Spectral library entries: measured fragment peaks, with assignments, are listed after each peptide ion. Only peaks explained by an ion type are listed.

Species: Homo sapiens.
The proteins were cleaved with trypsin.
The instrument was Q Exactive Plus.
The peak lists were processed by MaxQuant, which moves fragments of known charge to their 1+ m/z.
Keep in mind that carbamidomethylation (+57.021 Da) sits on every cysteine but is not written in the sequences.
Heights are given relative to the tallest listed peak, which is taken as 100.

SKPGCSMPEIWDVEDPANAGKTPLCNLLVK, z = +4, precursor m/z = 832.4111
129.102		24 y1-H2O
147.112		2 y1
159.092		28 W immonium
198.124		2 b2-H2O
216.134		20 b2
227.103		7 internal-PE
229.100		4 internal-MP
246.181		4 y2
302.115		9 internal-WD
401.183		2 internal-WDV
748.313		10 b7
911.481		2 y17-H2O(2+)
911.969		3 y17-NH3(2+)
956.561		9 y8
974.404		23 b9
1018.521		7 y19-H2O(2+)
1057.601		2 y9
1087.490		46 b10
1242.720		3 y11
1273.573		7 b11
1388.592		25 b12
1427.809		3 y13
1487.653		4 b13
1595.892		100 y15
1710.913		40 y16
1839.963		64 y17
1939.034		47 y18
2054.058		99 y19
2223.116		8 y20-NH3
2240.137		43 y20
Estimated probability: 99%